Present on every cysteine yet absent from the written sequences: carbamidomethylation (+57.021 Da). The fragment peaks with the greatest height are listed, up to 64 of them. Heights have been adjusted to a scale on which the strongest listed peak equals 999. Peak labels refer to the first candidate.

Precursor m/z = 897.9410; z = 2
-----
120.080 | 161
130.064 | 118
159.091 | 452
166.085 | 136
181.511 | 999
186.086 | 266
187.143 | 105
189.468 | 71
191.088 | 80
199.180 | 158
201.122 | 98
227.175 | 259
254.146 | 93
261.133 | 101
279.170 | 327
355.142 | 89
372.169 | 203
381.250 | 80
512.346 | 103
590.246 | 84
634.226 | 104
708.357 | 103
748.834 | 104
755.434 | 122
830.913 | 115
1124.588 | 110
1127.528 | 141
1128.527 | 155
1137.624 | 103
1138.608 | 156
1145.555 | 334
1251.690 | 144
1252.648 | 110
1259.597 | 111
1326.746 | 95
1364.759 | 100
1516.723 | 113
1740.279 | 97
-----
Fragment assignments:
166.085 y1 +F
279.170 y2 +I
227.175 b2 +LL
512.346 b5 +TAL
755.434 b7 +NE
1145.555 b10 +CTE
1516.723 b13 +WGQ
381.250 b4-H2O
1127.528 b10-H2O
1128.527 b10-NH3
199.180 a2
186.086 GQ internal
372.169 WGQ internal
120.080 imm F
159.091 imm W
Best hit: LLTALNECTEWGQIF
How sure: probable, 90%
Formula: C81H123N19O25S | Calculated monoisotopic mass: 1793.8658 Da | Error: +0.9 ppm | Intensity explained: 48% | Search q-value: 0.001 | Observed mass: 1793.867 Da | Termini: one end was not made by the enzyme | Order not fixed by the main ion series: T3-L5, N6-E7, C8-E10, W11-Q13

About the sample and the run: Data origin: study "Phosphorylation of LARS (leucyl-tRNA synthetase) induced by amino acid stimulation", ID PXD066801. The sample originates from Homo sapiens. The study asks which post-translational modifications leucyl-tRNA synthetase (LARS) acquires when cells are stimulated with amino acids, linked to its lysosomal, mTORC1-activating role. FLAG-tagged LARS expressed in HEK293T cells was affinity-purified after 24 h amino acid starvation or after 1 h amino acid restimulation, and the LARS gel band was analysed for phosphorylation. HEK293T cells transfected with FLAG-LARS; RIPA lysis, anti-FLAG resin pull-down, SDS-PAGE, in-gel trypsin digestion of LARS band, graphite desalting; label-free LC-MS/MS on Orbitrap Eclipse. The digest was prepared with trypsin. What were the spectra measured on? Orbitrap Eclipse.